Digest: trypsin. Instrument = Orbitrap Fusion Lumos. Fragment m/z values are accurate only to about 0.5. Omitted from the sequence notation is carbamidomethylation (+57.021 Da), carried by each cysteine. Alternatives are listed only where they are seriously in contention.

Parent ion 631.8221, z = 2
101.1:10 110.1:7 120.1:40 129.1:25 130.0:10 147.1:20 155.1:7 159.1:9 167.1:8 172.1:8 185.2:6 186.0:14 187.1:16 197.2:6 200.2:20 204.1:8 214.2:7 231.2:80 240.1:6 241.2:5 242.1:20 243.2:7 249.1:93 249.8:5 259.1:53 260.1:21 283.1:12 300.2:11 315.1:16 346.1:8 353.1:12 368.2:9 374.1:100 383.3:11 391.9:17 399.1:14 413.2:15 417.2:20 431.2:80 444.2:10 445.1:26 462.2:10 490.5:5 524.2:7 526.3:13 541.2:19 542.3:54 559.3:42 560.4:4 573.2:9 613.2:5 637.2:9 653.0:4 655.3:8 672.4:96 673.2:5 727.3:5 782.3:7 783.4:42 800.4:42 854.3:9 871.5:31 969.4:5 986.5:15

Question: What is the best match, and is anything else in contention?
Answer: EFDAQLQGNLK (high)

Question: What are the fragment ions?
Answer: immonium F 120.1 | y1-H2O+ 129.1 | y1+ 147.1 | y2-H2O+ 242.1 | a2+ 249.1 | b2-H2O+ 259.1 | y2+ 260.1 | y3+ or b3-H2O+ 374.1 | y4-H2O+ 413.2 | y4+ 431.2 | b4-H2O+ 445.1 | y5-NH3+ 542.3 | y5+ 559.3 | y5+ M+1 560.4 | b5-H2O+ 573.2 | y6-NH3+ 655.3 | y6+ 672.4 | y6+ M+1 673.2 | y7-H2O+ 782.3 | y7-NH3+ 783.4 | y7+ 800.4 | y8+ 871.5 | y9-NH3+ 969.4 | y9+ 986.5

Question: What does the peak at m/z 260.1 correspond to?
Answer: That's y2+ at m/z 260.1, in other words the last 2 residues (LK), charge 1+.